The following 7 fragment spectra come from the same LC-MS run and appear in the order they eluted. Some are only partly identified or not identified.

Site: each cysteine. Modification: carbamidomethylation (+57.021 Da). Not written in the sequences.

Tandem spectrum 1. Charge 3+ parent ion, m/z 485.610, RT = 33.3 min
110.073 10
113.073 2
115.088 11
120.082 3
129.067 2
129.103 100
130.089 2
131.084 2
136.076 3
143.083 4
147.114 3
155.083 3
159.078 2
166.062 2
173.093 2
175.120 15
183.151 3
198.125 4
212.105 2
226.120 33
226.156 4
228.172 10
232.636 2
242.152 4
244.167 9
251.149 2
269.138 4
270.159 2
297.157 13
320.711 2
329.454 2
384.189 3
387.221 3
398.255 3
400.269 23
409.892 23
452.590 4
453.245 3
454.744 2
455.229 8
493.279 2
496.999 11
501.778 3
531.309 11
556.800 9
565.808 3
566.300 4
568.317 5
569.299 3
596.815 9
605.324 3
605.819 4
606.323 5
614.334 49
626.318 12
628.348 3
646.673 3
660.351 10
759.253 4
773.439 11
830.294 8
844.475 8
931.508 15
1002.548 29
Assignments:
- y1, 147.114
- y2, 244.167
- y3, 400.269
- b4, 453.245
- y1-H2O, 129.103
- y1-NH3, 130.089
- y2-H2O, 226.156
- y9-NH3 2+, 493.279
- a3, 297.157
- imm Y, 136.076
Rank 1: [+43.0058]-SPPKGATIPYRPK (90%)
Protein: Poly(rC)-binding protein 3 (PCBP3, P57721) | Species: Homo sapiens

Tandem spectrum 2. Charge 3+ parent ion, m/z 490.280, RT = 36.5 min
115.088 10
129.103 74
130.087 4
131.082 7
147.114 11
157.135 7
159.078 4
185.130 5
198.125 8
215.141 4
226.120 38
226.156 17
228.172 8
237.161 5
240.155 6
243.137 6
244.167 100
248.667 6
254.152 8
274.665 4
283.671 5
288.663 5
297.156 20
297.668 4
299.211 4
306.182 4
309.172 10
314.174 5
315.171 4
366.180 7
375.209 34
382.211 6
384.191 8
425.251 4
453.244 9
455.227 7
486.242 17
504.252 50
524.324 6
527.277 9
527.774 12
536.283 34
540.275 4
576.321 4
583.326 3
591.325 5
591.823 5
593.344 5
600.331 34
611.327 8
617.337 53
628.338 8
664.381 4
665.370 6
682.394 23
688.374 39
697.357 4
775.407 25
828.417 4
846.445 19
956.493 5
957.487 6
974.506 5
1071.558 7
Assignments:
- y1, 147.114
- y2, 244.167
- y3, 375.209
- y4, 504.252
- y5, 617.337
- y5 2+, 309.172
- y6, 688.374
- y7, 775.407
- y8, 846.445
- y9, 974.506
- y10, 1071.558
- y10 2+, 536.283
- y11 2+, 600.331
- y1-H2O, 129.103
- y1-NH3, 130.087
- y2-H2O, 226.156
- y4-H2O, 486.242
- y9-H2O, 956.493
- y9-NH3, 957.487
- y10-H2O 2+, 527.277
- y10-NH3 2+, 527.774
- y11-H2O 2+, 591.325
- y11-NH3 2+, 591.823
- internal AS-CO, 131.082
- internal AL-CO, 157.135
- internal AS, 159.078
- internal AL, 185.130
- internal PQ-CO, 198.125
- internal LE-CO, 215.141
- internal PQ, 226.120
- internal VK, 228.172
- internal LE, 243.137
- internal PQA, 297.156
- internal ALE, 314.174
- internal PQAS, 384.191
- internal KPQA, 425.251
- internal PQASA, 455.227
Rank 1: [+42.0106]-KVKPQASALEMPK (90%); or K[+42.0106]VKPQASALEMPK (10%)
The peaks do not settle the modification site.
Protein: Ethanolamine kinase 2 (ETNK2, Q9NVF9) | Species: Homo sapiens

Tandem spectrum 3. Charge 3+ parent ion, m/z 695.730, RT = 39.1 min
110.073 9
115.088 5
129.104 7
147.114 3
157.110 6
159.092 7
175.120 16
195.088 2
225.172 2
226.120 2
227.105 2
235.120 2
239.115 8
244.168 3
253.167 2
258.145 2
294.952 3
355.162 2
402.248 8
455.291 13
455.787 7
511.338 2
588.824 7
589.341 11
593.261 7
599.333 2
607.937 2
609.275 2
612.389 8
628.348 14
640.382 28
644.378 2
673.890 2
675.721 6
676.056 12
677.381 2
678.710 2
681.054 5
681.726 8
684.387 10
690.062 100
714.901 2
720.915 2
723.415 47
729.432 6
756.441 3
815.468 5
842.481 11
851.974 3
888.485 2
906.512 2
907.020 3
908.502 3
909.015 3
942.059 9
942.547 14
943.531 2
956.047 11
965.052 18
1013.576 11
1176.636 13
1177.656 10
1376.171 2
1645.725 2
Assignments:
- y1, 175.120
- y3, 402.248
- y5, 628.348
- y6, 756.441
- y9, 1176.636
- y9 2+, 588.824
- y11 2+, 723.415
- y13 2+, 851.974
- y14 2+, 908.502
- y15 2+, 965.052
- b4, 511.338
- b5, 640.382
- b7 2+, 455.291
- b11 2+, 729.432
- b13 2+, 842.481
- b14 2+, 906.512
- b15 2+, 956.047
- y1-H2O, 157.110
- y11-NH3 2+, 714.901
- b2-NH3, 253.167
- b11-NH3 2+, 720.915
- a5, 612.389
- p-NH3 3+, 690.062
- internal PE, 227.105
- internal PH, 235.120
- internal PEQ, 355.162
- imm H, 110.073
- imm W, 159.092
- b14 2+ isotope, 907.020
Rank 1: RLIQELRPHWKPEQVR (90%)
Protein: Ethanolamine kinase 2 (ETNK2, Q9NVF9) | Species: Homo sapiens

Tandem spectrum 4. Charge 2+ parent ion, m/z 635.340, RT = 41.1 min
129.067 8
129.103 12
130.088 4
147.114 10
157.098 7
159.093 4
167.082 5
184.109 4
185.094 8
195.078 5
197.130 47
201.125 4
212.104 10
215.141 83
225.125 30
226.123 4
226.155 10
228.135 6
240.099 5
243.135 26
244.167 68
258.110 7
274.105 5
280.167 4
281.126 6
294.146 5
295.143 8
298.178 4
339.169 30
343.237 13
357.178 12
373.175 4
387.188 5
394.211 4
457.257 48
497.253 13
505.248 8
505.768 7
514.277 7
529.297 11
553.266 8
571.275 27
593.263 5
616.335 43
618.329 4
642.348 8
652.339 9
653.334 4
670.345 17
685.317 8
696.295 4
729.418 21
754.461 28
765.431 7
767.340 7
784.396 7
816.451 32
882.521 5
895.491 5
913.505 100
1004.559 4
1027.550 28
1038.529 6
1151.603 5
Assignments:
- y1, 147.114
- y2, 244.167
- y3, 343.237
- y5, 529.297
- y6, 616.335
- y7, 729.418
- y8, 816.451
- y9, 913.505
- y9 2+, 457.257
- y10, 1027.550
- y10 2+, 514.277
- b2, 243.135
- b3, 357.178
- y1-H2O, 129.103
- y1-NH3, 130.088
- y2-H2O, 226.155
- y9-H2O, 895.491
- y10-NH3 2+, 505.768
- b2-H2O, 225.125
- b3-H2O, 339.169
- a2, 215.141
- internal PS-CO, 157.098
- internal PS-H2O, 167.082
- internal NP-CO, 184.109
- internal PS, 185.094
- internal VP, 197.130
- internal SL, 201.125
- internal NP, 212.104
- internal IN, 228.135
- internal SAD, 274.105
- internal PSL-H2O, 280.167
- internal PSL, 298.178
- internal SADV, 373.175
- internal LSAD, 387.188
- internal PSLSAD, 571.275
Rank 1: EINPSLSADVPK (99%)
Protein: Ethanolamine kinase 2 (ETNK2, Q9NVF9) | Species: Homo sapiens

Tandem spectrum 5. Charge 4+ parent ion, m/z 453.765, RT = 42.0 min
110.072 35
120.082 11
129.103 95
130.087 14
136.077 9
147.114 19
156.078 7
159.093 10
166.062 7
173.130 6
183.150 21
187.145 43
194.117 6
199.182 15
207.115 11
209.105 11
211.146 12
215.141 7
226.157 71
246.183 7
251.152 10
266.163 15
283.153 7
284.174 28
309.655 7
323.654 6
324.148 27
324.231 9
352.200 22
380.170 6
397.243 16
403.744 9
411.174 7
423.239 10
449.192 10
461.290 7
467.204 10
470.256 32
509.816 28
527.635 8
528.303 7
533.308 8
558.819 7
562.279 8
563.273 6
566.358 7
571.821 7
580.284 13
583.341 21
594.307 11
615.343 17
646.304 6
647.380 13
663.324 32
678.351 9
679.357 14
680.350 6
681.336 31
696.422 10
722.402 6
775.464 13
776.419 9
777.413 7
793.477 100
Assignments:
- y1, 147.114
- y2, 284.174
- y3, 470.256
- y4, 583.341
- y5, 696.422
- y6, 793.477
- y6 2+, 397.243
- y7 2+, 461.290
- y8 2+, 509.816
- y9 2+, 566.358
- y14 3+, 533.308
- b2, 215.141
- b3, 352.200
- b4, 423.239
- b6, 594.307
- b7, 681.336
- b11 2+, 558.819
- y1-H2O, 129.103
- y1-NH3, 130.087
- y2-H2O, 266.163
- b7-H2O, 663.324
- b8-H2O, 776.419
- a2, 187.145
- internal LP-CO, 183.150
- internal HA, 209.105
- internal LP, 211.146
- internal PK, 226.157
- internal IH, 251.152
- internal WH, 324.148
- internal PIL, 324.231
- internal HANG, 380.170
- imm H, 110.072
- imm W, 159.093
Rank 1: TIHANGSLPKPILWHK (99%)
Protein: Ethanolamine kinase 2 (ETNK2, Q9NVF9) | Species: Homo sapiens

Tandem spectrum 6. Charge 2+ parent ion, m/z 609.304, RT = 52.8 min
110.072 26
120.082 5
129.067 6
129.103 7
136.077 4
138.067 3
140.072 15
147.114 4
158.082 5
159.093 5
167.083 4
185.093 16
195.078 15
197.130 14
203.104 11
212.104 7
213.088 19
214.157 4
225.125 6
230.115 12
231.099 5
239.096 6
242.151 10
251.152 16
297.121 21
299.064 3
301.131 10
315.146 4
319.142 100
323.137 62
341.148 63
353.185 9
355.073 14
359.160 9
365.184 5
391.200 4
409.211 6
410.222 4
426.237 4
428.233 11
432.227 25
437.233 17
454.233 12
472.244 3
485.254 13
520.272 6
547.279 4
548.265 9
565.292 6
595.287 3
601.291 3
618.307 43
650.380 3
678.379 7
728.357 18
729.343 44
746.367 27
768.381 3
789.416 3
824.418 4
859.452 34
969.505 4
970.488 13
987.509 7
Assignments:
- y2, 319.142
- y3, 432.227
- y4, 618.307
- y5, 746.367
- y6, 859.452
- y7, 987.509
- b2, 231.099
- b3, 359.160
- b4, 472.244
- y2-H2O, 301.131
- y5-NH3, 729.343
- y7-NH3, 970.488
- b2-H2O, 213.088
- b3-H2O, 341.148
- b4-H2O, 454.233
- a2, 203.104
- internal TQ-H2O, 212.104
- internal QL-CO, 214.157
- internal TQ, 230.115
- internal QL, 242.151
- internal LH, 251.152
- internal QW, 315.146
- internal LQW, 428.233
- internal WLH, 437.233
- internal QWLH, 565.292
- imm H, 110.072
- imm Y, 136.077
- imm W, 159.093
Rank 1: ETQLQWLHY (99%)
Protein: Ethanolamine kinase 2 (ETNK2, Q9NVF9) | Species: Homo sapiens

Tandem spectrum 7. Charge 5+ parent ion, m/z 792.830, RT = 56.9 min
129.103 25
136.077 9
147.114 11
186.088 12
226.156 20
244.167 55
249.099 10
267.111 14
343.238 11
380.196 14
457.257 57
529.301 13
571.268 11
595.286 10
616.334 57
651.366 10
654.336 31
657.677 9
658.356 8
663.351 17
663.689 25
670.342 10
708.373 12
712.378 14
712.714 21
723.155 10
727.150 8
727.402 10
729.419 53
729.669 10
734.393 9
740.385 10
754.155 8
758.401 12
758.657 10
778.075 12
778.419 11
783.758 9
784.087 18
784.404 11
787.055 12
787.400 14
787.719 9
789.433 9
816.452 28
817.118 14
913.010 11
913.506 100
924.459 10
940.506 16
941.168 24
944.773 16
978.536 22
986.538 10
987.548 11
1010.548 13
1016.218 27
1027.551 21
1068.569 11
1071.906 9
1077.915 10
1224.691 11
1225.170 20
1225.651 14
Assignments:
- y1, 147.114
- y2, 244.167
- y3, 343.238
- y5, 529.301
- y6, 616.334
- y7, 729.419
- y8, 816.452
- y9, 913.506
- y9 2+, 457.257
- y10, 1027.551
- y17 2+, 913.010
- y18 2+, 986.538
- y34 5+, 778.419
- b2, 186.088
- b17 3+, 663.351
- b18 3+, 712.378
- b20 3+, 783.758
- b24 3+, 940.506
- b26 3+, 1016.218
- y1-H2O, 129.103
- y2-H2O, 226.156
- imm Y, 136.077
- b17 3+ isotope, 663.689
- b18 3+ isotope, 712.714
- b20 3+ isotope, 784.087
Rank 1: ANGSLPKPILWHKMHNYFTLVKNEINPSLSADVPK selected as M+1 (65%); or ANGSLPKPILWHKMHN[+0.9840]YFTLVKNEINPSLSADVPK (10%); or AN[+0.9840]GSLPKPILWHKMHNYFTLVKNEINPSLSADVPK (10%)
Protein: Ethanolamine kinase 2 (ETNK2, Q9NVF9) | Species: Homo sapiens

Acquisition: Species: Homo sapiens. Precursor fragmentation: HCD.